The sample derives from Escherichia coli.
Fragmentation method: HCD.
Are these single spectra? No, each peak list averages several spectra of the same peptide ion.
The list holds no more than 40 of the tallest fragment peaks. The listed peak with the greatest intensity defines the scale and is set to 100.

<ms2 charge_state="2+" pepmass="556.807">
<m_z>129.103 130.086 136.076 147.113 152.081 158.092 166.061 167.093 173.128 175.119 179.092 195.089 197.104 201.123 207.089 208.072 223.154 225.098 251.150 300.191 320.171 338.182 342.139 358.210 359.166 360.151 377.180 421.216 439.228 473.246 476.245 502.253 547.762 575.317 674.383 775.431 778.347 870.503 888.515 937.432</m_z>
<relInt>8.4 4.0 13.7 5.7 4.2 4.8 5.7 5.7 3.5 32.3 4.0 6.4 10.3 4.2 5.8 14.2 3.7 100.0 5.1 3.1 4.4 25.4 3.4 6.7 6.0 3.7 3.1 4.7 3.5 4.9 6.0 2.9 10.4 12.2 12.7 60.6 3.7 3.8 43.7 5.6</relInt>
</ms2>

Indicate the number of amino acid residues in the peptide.
Number of residues: 10.

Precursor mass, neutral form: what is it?
(m/z − 1.00728) × 2 = 1111.599 Da.

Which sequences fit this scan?
#1 SHITVVVSDR - near certain

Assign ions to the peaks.
175.119 [y1 +R]; 377.180 [y3 +SD]; 476.245 [y4 +V]; 575.317 [y5 +V]; 674.383 [y6 +V]; 775.431 [y7 +T]; 888.515 [y8 +I]; 225.098 [b2 +SH]; 338.182 [b3 +I]; 439.228 [b4 +T]; 158.092 [y1-NH3]; 359.166 [y3-H2O]; 360.151 [y3-NH3]; 870.503 [y8-H2O]; 207.089 [b2-H2O]; 320.171 [b3-H2O]; 421.216 [b4-H2O]; 197.104 [a2]; 173.128 [internal TV-CO]; 201.123 [internal TV]; 223.154 [internal HI-CO]; 251.150 [internal HI]; 300.191 [internal TVV]

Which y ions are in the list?
y1, y3, y4, y5, y6, y7 and y8.

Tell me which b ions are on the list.
b2, b3 and b4.

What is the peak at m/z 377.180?
The signal at m/z 377.180 corresponds to y3, namely the last 3 residues (SDR), charge 1+.